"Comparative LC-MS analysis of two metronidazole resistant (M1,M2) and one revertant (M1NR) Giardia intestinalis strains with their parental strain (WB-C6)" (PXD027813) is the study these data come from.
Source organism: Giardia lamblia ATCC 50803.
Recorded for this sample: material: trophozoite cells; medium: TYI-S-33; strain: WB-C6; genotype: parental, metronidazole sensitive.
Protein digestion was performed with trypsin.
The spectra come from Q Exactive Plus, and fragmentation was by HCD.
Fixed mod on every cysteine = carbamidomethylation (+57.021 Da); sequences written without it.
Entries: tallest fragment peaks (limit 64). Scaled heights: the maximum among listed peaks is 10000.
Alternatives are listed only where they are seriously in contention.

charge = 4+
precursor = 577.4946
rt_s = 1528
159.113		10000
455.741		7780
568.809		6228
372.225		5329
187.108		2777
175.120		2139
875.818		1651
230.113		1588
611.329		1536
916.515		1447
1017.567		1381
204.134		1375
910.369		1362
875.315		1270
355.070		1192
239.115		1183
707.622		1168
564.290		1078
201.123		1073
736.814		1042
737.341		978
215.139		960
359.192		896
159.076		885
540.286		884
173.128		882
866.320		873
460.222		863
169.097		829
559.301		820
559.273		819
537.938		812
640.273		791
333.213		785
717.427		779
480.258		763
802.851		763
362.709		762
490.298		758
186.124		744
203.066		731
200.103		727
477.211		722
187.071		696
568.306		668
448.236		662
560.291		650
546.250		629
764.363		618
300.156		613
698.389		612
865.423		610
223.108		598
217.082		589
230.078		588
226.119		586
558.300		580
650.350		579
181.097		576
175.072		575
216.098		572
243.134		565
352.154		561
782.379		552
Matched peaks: y2 204.134, y4 372.225, y8 782.379, y9++ 460.222, y11++ 546.250, y14++ 736.814, y17++ 910.369, y18+++ 640.273, y20+++ 707.622, b2 187.108, y2-H2O 186.124, y8-H2O 764.363, b2-H2O 169.097, a2 159.113, int PAG 226.119
Plausible peptides:
  SVSDVSEMHEDGDHGHTDPAGK 90%
Modifications: none
Formula: C92H139N29O39S
Calculated monoisotopic mass: 2305.9506 Da
Mass error: -0.6 ppm
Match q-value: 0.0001
Protein's organism: Giardia intestinalis